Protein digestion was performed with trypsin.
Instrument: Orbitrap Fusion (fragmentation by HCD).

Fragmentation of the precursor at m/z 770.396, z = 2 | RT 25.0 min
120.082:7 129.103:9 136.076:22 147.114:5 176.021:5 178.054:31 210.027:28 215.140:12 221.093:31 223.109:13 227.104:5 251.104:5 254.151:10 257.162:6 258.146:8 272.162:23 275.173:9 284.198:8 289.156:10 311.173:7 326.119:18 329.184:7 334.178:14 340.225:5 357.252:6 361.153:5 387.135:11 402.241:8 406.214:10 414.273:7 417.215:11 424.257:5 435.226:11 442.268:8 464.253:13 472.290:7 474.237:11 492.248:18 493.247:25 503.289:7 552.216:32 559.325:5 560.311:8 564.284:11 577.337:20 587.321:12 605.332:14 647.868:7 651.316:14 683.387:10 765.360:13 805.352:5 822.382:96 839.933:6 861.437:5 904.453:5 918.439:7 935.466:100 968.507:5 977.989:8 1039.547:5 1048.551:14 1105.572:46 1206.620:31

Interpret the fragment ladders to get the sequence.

With a charge of 2+, the precursor at m/z 770.396 amounts to 1538.777 Da as a neutral molecule.

y-ion ladder, read starting at the C-terminus, from H2O plus a proton (19.018):
y1 147.114: +128.096 = K
y2 275.173: +128.059 = Q
y3 406.214: +131.041 = M
y4 493.247: +87.033 = S
y5 564.284: +71.037 = A
y6 651.316: +87.032 = S
y7 765.360: +114.044 = N
y8 822.382: +57.022 = G
y9 935.466: +113.084 = L/I
y10 1048.551: +113.085 = L/I
y11 1105.572: +57.021 = G
y12 1206.620: +101.048 = T
Delta mass, final y ion to intact peptide (MH+): 333.16 = a gap that could be F + W

b ions read from the N-terminal end; the starting point is a proton (1.007):
b2 221.093: +220.086 = a gap that could be G + Y
b3 334.178: +113.085 = L/I
b4 435.226: +101.048 = T
b5 492.248: +57.022 = G
b6 605.332: +113.084 = L/I

Combined: {220.086}LTGLLGNSASMQK. These steps give only the mass of each gap. I and L are not distinguished.

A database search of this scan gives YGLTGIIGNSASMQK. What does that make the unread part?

220.086 = YG (calculated 220.085)
Total: 1538.776 Da calculated, 1538.777 Da from the precursor.

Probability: 0.99
Assigned peaks:
147.114,y1
275.173,y2
406.214,y3
493.247,y4
564.284,y5
651.316,y6
765.360,y7
822.382,y8
935.466,y9
1048.551,y10
1105.572,y11
1206.620,y12
221.093,b2
334.178,b3
435.226,b4
492.248,b5
605.332,b6
129.103,y1-18
257.162,y2-18
258.146,y2-17
805.352,y8-17
918.439,y9-17
417.215,b4-18
474.237,b5-18
587.321,b6-18
464.253,a5
577.337,a6
215.140,int(LT)
254.151,int(GLT-18)
272.162,int(GLT)
284.198,int(GII)
329.184,int(GLTG)
136.076,immonium Y